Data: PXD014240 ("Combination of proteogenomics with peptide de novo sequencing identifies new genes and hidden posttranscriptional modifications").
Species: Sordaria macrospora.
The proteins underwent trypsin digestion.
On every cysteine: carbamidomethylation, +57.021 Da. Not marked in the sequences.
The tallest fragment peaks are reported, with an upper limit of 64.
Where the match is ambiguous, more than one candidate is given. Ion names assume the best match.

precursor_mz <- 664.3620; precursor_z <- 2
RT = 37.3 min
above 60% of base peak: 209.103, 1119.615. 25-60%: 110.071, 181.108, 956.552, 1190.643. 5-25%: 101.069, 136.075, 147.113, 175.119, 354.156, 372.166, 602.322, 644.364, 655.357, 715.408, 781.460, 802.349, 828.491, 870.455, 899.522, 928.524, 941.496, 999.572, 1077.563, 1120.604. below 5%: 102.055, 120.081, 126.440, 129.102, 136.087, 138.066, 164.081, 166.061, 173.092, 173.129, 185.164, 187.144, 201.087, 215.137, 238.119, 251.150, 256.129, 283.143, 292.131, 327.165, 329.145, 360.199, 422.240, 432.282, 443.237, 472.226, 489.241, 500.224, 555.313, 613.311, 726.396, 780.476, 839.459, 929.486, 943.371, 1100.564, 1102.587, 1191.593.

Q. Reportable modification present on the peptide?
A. No modifications to list.

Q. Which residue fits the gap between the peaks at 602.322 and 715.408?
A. Gap of 113.086 observed, consistent with residue mass 113.084 for leucine or isoleucine (L/I).

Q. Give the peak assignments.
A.
175.119 → y1
360.199 → y3
489.241 → y4
602.322 → y5
715.408 → y6
828.491 → y7
899.522 → y8
956.552 → y9
1119.615 → y10
1190.643 → y11
209.103 → b2
372.166 → b3
500.224 → b5
613.311 → b6
726.396 → b7
1102.587 → y10-NH3
354.156 → b3-H2O
181.108 → a2
655.357 → parent-H2O++
292.131 → internal-AYG
101.069 → imm Q
102.055 → imm E
110.071 → imm H
136.075 → imm Y

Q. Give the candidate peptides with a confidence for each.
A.
1) HAYGALLLEQGR [near certain, 99%]
Further peaks fit a co-eluting peptide: ATTIAPEPDVSVK, 2+, precursor 664.36. Ions: y1 147.113, b2 173.092, y4 432.282, b6 555.313, y6 644.364, y8 870.455, y9 941.496